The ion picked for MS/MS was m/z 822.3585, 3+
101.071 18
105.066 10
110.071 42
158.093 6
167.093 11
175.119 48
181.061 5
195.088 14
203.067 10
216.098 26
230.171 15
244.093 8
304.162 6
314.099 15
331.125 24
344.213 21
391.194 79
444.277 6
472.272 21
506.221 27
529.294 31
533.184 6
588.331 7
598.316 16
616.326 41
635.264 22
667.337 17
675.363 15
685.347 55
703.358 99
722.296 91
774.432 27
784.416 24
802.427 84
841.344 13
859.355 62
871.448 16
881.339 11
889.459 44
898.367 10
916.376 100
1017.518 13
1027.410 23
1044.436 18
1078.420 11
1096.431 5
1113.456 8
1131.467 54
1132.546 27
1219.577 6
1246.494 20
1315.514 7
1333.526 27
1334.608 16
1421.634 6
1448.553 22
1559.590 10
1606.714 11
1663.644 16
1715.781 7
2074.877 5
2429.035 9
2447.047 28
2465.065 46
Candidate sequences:
  (+229.16)-NQGSSVSQDSDSQGHSEDSER [0.99]
Error: -0.0 ppm; Matched intensity: 92%; Backbone bonds with an ion: 20 of 20; From protein: Filaggrin (FLG, P20930); Organism: Homo sapiens; Measured neutral mass: 2464.054 Da; Stretches of unproven order: none
Annotated peaks:
101.071 18 imm Q
105.066 10 n/a
110.071 42 imm H
158.093 6 y1-17
167.093 11 int GH-28
175.119 48 y1
181.061 5 n/a
195.088 14 int GH
203.067 10 int DS
216.098 26 int SQ
230.171 15 intact tag
244.093 8 int QD
304.162 6 y2
314.099 15 n/a
331.125 24 int SQD
344.213 21 b1
391.194 79 y3
444.277 6 a2
472.272 21 b2
506.221 27 y4
529.294 31 b3
533.184 6 n/a
588.331 7 a4
598.316 16 b4-18
616.326 41 b4
635.264 22 y5
667.337 17 n/a
675.363 15 a5
685.347 55 b5-18
703.358 99 b5
722.296 91 y6
774.432 27 a6
784.416 24 b6-18
802.427 84 b6
841.344 13 y7-18
859.355 62 y7
871.448 16 b7-18
881.339 11 n/a
889.459 44 b7
898.367 10 y8-18
916.376 100 y8
1017.518 13 b8
1027.410 23 y9-17
1044.436 18 y9
1078.420 11 n/a
1096.431 5 n/a
1113.456 8 y10-18
1131.467 54 y10
1132.546 27 b9
1219.577 6 b10
1246.494 20 y11
1315.514 7 y12-18
1333.526 27 y12
1334.608 16 b11
1421.634 6 b12
1448.553 22 y13
1559.590 10 y14-17
1606.714 11 b14
1663.644 16 y15
1715.781 7 n/a
2074.877 5 b18
2429.035 9 n/a
2447.047 28 n/a
2465.065 46 precursor

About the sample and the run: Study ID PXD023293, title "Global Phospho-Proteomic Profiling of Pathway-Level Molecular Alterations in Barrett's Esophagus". Organism: Homo sapiens. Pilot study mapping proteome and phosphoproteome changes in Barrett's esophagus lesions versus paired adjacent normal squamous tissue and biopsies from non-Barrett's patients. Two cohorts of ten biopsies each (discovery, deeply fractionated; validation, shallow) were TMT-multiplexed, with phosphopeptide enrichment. Sample details: material: esophageal biopsy; multiplexed: Barrett's esophagus, paired adjacent normal and non-Barrett's control biopsies. Digestion of the proteins employed trypsin. MS used: Q Exactive HF-X. Fragment m/z values are singly charged equivalents where a charge could be assigned, and as recorded otherwise.